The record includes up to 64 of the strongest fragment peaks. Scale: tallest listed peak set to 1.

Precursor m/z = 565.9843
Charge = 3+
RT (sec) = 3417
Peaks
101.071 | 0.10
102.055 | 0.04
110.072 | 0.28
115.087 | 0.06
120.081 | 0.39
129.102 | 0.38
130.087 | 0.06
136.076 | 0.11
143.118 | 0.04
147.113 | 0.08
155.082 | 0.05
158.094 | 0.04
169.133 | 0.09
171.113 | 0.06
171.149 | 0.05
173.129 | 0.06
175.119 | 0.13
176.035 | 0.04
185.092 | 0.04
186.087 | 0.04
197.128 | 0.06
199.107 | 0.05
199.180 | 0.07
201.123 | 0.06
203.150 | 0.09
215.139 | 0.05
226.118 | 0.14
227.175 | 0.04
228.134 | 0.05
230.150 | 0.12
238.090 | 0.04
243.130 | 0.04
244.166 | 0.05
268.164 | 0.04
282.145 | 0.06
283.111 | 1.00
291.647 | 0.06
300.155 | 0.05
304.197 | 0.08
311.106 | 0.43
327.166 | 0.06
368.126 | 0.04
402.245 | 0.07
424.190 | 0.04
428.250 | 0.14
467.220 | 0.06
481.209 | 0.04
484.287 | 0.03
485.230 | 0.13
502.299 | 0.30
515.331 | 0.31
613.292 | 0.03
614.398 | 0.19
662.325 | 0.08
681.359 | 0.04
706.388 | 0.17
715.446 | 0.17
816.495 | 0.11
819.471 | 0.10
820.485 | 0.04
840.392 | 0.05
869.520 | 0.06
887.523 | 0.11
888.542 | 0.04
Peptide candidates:
1. GAPQTSAPVATTVINIR | 99%
Mods: none
Molecular formula: C73H126N22O24
Mass error: -0.3 ppm
Backbone bonds with an ion: 9 of 16
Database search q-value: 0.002
Protein match: Interferon induced transmembrane protein 3 (IFITM3, A0A0B8RSR9)
Position in protein: 32-48
Organism: Sus scrofa
Fragment annotation: 515.33 = y4; 614.40 = y5; 715.45 = y6; 226.12 = b3; 428.25 = internal TVIN; 175.12 = y1; 816.50 = y7; 887.52 = y8; 101.07 = a2; 402.25 = y3; 327.17 = internal PQT; 869.52 = y8-H2O; 268.16 = internal APV; 158.09 = y1-NH3; 613.29 = b7

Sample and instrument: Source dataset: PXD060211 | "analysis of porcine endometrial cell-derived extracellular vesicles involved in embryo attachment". Species of origin: Sus scrofa domesticus. Sample conditions: strain: primary endometrial cells; material: extracellular vesicles from cell culture medium; medium: DMEM without fetal bovine serum. The digest was prepared with trypsin. MS instrument: Q Exactive.